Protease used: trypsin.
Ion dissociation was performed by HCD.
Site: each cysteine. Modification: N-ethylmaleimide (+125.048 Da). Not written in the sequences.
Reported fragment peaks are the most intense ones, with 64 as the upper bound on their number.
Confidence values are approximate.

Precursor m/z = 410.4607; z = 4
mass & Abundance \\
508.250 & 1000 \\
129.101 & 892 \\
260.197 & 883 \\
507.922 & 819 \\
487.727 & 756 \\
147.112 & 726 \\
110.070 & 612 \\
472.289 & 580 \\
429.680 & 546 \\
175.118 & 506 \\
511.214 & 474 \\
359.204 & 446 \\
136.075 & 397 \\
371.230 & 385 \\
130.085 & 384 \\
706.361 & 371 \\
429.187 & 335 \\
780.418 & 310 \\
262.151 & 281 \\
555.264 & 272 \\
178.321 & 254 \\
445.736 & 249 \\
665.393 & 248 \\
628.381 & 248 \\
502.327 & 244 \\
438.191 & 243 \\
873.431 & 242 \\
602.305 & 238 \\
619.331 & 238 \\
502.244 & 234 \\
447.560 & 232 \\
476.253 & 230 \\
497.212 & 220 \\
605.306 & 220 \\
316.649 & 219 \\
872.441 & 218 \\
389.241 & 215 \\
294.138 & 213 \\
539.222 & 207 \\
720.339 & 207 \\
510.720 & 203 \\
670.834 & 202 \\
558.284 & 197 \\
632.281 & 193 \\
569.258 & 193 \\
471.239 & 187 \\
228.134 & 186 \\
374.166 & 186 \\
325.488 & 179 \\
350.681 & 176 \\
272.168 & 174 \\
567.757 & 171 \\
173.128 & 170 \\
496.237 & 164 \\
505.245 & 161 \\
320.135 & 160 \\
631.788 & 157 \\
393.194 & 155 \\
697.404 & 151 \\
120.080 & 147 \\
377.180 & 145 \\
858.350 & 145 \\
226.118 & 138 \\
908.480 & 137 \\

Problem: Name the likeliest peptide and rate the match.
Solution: VQAHASHQDYLEIK
Posterior probability: 0.99

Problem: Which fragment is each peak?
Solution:
imm. H	110.070
y1-H2O	129.101
y1-NH3	130.085
imm. Y	136.075
y1	147.112
b2	228.134
y2	260.197
b9³⁺	325.488
y3-H2O	371.230
y3	389.241
y7-H2O²⁺	445.736
y11³⁺	447.560
y12³⁺	471.239
b9²⁺	487.727
y4	502.327
b10²⁺	569.258
y10²⁺	602.305
y5	665.393
y11²⁺	670.834
y12²⁺	706.361
y6	780.418
y7	908.480

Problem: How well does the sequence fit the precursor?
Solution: Calculated m/z 410.4613 implies an error of -1.5 ppm.

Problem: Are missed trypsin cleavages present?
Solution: None were missed.

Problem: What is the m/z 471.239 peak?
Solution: mz=471.239; ion=y12³⁺; description=the last 12 residues (AHASHQDYLEIK), charge 3+